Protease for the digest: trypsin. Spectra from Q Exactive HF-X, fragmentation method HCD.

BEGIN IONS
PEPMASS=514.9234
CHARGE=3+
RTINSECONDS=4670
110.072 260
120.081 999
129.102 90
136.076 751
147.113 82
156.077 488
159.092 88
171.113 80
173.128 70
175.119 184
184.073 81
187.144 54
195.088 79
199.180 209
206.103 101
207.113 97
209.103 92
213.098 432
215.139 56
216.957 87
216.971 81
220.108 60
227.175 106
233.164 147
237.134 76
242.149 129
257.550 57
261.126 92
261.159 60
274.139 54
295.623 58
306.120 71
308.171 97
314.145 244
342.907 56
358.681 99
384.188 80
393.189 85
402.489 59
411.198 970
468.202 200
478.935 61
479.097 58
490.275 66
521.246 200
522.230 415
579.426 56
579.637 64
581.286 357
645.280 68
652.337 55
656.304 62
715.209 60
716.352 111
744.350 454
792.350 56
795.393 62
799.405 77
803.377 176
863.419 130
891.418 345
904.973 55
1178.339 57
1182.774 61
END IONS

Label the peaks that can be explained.
120.08 = immonium F; 411.20 = y4; 136.08 = immonium Y; 156.08 = y1; 744.35 = b6; 213.10 = y2; 522.23 = y5-NH3; 581.29 = b5; 891.42 = b7; 110.07 = immonium H; 314.15 = y3; 468.20 = b4; 521.25 = y5-H2O; 233.16 = internal FL-CO; 863.42 = a7; 242.15 = internal LQ; 716.35 = a6; 206.10 = y4++; 308.17 = b3; 261.13 = y5-H2O++; 209.10 = internal HA; 393.19 = y4-H2O; 384.19 = internal QPTG; 195.09 = y2-H2O; 799.41 = y7; 237.13 = b2; 261.16 = internal FL; 652.34 = y6

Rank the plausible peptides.
  VHAC[Carbamidomethyl]LYFLQPTGH (confident)

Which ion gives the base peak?
Peak at m/z 120.081, assigned immonium F: the immonium ion of phenylalanine.

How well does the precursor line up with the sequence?
From the calculated m/z, 514.9222, an error of +2.2 ppm follows.

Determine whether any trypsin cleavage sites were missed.
None were missed.